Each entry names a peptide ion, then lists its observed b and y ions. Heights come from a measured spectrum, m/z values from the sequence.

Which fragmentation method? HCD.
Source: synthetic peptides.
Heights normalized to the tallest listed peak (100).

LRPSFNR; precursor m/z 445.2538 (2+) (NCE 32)
175.119: 44% "y1"
270.192: 30% "b2"
289.162: 2% "y2"
310.661: 24% "y5^2"
388.712: 8% "y6^2"
454.277: 4% "b4"
523.262: 8% "y4"
601.346: 7% "b5"
620.315: 100% "y5"
715.389: 11% "b6"

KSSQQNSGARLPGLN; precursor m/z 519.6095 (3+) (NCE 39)
133.061: 100% "y1"
216.134: 4% "b2"
246.145: 5% "y2"
303.166: 3% "y3"
400.219: 5% "y4"
431.225: 4% "b4"
522.763: 15% "b10^2"
559.283: 4% "b5"
579.305: 5% "b11^2"
627.831: 1% "y12^2"
656.342: 22% "b13^2"
669.404: 1% "y6"
673.326: 3% "b6"
712.884: 3% "b14^2"
740.441: 2% "y7"
760.358: 1% "b7"
797.463: 8% "y8"
884.495: 3% "y9"
998.538: 1% "y10"
1044.518: 1% "b10"
1311.676: 1% "b13"

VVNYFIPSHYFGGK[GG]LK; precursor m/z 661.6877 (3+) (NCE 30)
147.113: 11% "y1"
199.144: 27% "b2"
260.197: 5% "y2"
313.187: 19% "b3"
476.250: 4% "b4"
502.335: 3% "y3"
532.288: 13% "y8^2"
559.356: 2% "y4"
575.804: 4% "y9^2"
616.378: 10% "y5"
624.330: 100% "y10^2"
680.872: 27% "y11^2"
754.406: 28% "y12^2"
763.446: 12% "y6"
835.938: 16% "y13^2"
892.960: 35% "y14^2"
926.509: 16% "y7"
942.494: 7% "y15^2"
1063.568: 4% "y8"
1150.600: 6% "y9"
1247.653: 52% "y10"
1360.737: 3% "y11"

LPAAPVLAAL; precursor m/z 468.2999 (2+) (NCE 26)
132.102: 100% "y1"
203.139: 72% "y2"
211.144: 34% "b2"
282.181: 9% "b3"
549.340: 66% "b6"
662.424: 94% "b7"
733.461: 82% "b8"
804.498: 33% "b9"

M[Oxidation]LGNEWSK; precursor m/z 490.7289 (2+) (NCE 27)
147.113: 11% "y1"
234.145: 17% "y2"
261.127: 19% "b2"
318.148: 1% "b3"
420.224: 10% "y3"
549.267: 5% "y4"
561.234: 1% "b5"
663.310: 7% "y5"
720.331: 100% "y6"
833.415: 21% "y7"

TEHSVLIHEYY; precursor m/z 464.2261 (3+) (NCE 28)
182.081: 48% "y1"
228.098: 1% "b4^2"
231.098: 3% "b2"
277.632: 2% "b5^2"
345.145: 3% "y2"
368.156: 7% "b3"
419.211: 2% "y6^2"
455.188: 7% "b4"
459.246: 42% "b8^2"
523.767: 100% "b9^2"
554.257: 9% "b5"
580.790: 2% "y9^2"
605.299: 25% "b10^2"
611.246: 6% "y4"
645.312: 2% "y10^2"
667.341: 10% "b6"
724.330: 9% "y5"
780.425: 14% "b7"
837.414: 6% "y6"
917.484: 2% "b8"
1046.526: 2% "b9"

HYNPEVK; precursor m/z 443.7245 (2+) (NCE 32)
147.113: 100% "y1"
246.181: 76% "y2"
301.130: 72% "b2"
415.172: 77% "b3"
472.277: 48% "y4"
586.320: 22% "y5"
641.268: 80% "b5"
740.336: 37% "b6"
749.383: 40% "y6"

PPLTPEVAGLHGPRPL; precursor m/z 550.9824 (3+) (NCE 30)
132.102: 1% "y1"
195.113: 6% "b2"
229.155: 8% "y2"
308.197: 6% "b3"
338.698: 57% "y6^2"
395.240: 5% "y7^2"
409.245: 15% "b4"
423.751: 8% "y8^2"
459.269: 8% "y9^2"
482.309: 26% "y4"
508.804: 13% "y10^2"
539.330: 87% "y5"
556.809: 24% "b11^2"
573.325: 2% "y11^2"
585.319: 12% "b12^2"
621.851: 100% "y12^2"
635.340: 17% "b6"
672.375: 68% "y13^2"
676.389: 50% "y6"
711.896: 4% "b14^2"
728.917: 23% "y14^2"
734.408: 13% "b7"
777.444: 55% "y15^2"
789.473: 4% "y7"
805.445: 6% "b8"
846.494: 22% "y8"
862.467: 24% "b9"
917.532: 13% "y9"
975.551: 22% "b10"
1016.600: 5% "y10"
1145.643: 3% "y11"
1242.695: 15% "y12"

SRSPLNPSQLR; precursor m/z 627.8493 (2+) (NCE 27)
175.119: 72% "y1"
244.140: 61% "b2"
288.203: 6% "y2"
331.172: 50% "b3"
462.767: 22% "y8^2"
484.251: 6% "b9^2"
506.283: 28% "y9^2"
540.793: 11% "b10^2"
541.309: 17% "b5"
584.333: 17% "y10^2"
600.346: 67% "y5"
655.352: 67% "b6"
714.389: 28% "y6"
827.473: 11% "y7"
839.437: 11% "b8"
924.526: 78% "y8"
967.496: 28% "b9"
1011.558: 100% "y9"
1080.580: 50% "b10"

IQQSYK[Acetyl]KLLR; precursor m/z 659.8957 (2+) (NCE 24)
175.119: 18% "y1"
242.150: 56% "b2"
288.203: 10% "y2"
370.208: 14% "b3"
401.287: 12% "y3"
457.241: 2% "b4"
529.382: 11% "y4"
539.324: 54% "y8^2"
603.354: 57% "y9^2"
620.304: 2% "b5"
699.488: 17% "y5"
790.409: 5% "b6"
862.551: 17% "y6"
949.583: 50% "y7"
1031.588: 6% "b8"
1077.641: 100% "y8"
1144.672: 9% "b9"